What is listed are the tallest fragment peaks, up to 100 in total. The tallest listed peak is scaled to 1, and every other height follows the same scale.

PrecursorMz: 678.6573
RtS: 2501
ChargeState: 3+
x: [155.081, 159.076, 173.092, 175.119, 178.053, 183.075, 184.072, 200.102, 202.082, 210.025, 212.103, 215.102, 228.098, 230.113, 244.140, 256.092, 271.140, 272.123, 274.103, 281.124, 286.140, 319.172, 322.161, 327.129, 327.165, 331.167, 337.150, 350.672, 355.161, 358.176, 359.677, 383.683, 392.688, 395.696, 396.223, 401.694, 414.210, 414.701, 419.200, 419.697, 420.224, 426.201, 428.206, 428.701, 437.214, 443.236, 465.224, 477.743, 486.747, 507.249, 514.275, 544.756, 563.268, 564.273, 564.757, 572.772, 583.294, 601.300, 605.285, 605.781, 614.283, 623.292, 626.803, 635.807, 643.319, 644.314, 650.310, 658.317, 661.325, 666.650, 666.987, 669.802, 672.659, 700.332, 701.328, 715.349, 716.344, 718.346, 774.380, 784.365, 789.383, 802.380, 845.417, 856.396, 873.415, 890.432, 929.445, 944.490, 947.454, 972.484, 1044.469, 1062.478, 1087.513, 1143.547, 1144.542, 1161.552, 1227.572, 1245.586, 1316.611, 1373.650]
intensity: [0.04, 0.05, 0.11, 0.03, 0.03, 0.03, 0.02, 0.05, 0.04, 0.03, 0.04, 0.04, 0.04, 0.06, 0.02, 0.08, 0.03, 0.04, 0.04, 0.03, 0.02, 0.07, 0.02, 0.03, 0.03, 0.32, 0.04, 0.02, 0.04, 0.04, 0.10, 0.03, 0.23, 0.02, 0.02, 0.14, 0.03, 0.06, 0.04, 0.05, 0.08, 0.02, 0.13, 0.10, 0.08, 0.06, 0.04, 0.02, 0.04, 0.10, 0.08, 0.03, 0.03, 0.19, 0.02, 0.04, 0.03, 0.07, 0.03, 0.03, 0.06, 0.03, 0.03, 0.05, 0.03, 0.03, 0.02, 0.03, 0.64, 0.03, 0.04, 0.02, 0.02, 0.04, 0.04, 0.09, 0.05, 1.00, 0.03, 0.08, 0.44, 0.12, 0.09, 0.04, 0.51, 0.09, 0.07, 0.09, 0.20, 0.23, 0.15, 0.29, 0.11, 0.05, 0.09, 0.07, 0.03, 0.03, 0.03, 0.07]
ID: RVDTNEKDWTQWNWR
Reliability: likely, 80%
Measured neutral mass: 2032.950 Da
Matched peaks: y4 661.325 | y6-NH3 873.415 | y5 789.383 | y4++ 331.167 | b6 715.349 | y6 890.432 | b9 1144.542 | b11 1373.650 | b10-H2O++ 614.283 | b6++ 358.176 | b9++ 572.772 | y1 175.119 | b10++ 623.292 | b10-H2O 1227.572 | b10 1245.586 | prec-H2O+++ 672.659

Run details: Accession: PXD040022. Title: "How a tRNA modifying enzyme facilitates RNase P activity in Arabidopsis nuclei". Organism(s): Nicotiana benthamiana. Sample conditions: material: leaves; extract: immunoprecipitation. Proteins were cut into peptides with trypsin. Instrument | Q Exactive.